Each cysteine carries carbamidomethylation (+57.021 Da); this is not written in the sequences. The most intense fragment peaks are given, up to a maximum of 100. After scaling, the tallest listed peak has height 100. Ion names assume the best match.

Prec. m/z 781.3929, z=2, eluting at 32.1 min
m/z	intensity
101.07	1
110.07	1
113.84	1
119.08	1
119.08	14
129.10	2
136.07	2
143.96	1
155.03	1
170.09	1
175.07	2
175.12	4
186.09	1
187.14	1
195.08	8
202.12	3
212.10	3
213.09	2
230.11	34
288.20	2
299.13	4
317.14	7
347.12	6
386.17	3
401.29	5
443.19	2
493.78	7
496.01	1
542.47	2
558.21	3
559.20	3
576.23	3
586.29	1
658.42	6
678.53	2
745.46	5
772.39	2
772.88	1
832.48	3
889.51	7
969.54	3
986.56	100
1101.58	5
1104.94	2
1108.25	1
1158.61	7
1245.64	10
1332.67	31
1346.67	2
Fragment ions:
175.12 y1
288.20 y2
401.29 y3
658.42 y6
745.46 y7
832.48 y8
889.51 y9
986.56 y10
493.78 y10(2+)
1101.58 y11
1158.61 y12
1245.64 y13
1332.67 y14
230.11 b2
317.14 b3
576.23 b6
212.10 b2-H2O
213.09 b2-NH3
299.13 b3-H2O
386.17 b4-H2O
443.19 b5-H2O
558.21 b6-H2O
559.20 b6-NH3
202.12 a2
772.39 parent-H2O(2+)
772.88 parent-NH3(2+)
175.07 internal-SS
347.12 internal-SSGD
101.07 Q immonium
What it could be:
* TQSSGDPGSSSGILIR | 99%
Mass error: -2.0 ppm | Intensity explained: 85% | Backbone bonds with an ion: 12 of 15 | Measured neutral mass: 1560.771 Da | Peptide ends: one end was not made by the enzyme

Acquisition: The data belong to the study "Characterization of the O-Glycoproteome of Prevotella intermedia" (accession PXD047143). Taxonomy: Prevotella intermedia ATCC 25611 = DSM 20706. Experimental condition: strain: ATCC 25611. Digested with trypsin. Measurements were performed with Orbitrap Fusion Lumos as the instrument.